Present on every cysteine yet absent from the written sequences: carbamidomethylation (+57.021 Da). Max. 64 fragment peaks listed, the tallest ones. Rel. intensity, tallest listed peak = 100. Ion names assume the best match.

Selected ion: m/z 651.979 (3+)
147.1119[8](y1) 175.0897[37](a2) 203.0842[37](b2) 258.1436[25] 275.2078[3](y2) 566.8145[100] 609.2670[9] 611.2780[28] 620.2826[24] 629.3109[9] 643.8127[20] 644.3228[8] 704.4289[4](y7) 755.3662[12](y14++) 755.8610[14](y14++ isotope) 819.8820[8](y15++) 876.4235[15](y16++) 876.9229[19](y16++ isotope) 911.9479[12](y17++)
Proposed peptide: MALEGKDDNEM(ox)GTTAVKK
Confidence: fairly confident, 90%
Chemical formula: C79H136N22O31S2; Explained intensity: 43%; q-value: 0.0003; Observed mass: 1952.915 Da; Residues whose order the peaks leave open: G5-M11, G12-V16

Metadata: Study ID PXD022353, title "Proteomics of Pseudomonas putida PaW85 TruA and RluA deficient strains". The sample was sourced from Pseudomonas putida KT2440. Experimental condition: strain: PaW85 (KT2440 isogenic); material: whole cells; genotype: rluA deletion; medium: M9 glucose + casamino acids; time: mid-log phase. Digestion was done with trypsin. Instrument = LTQ Orbitrap XL.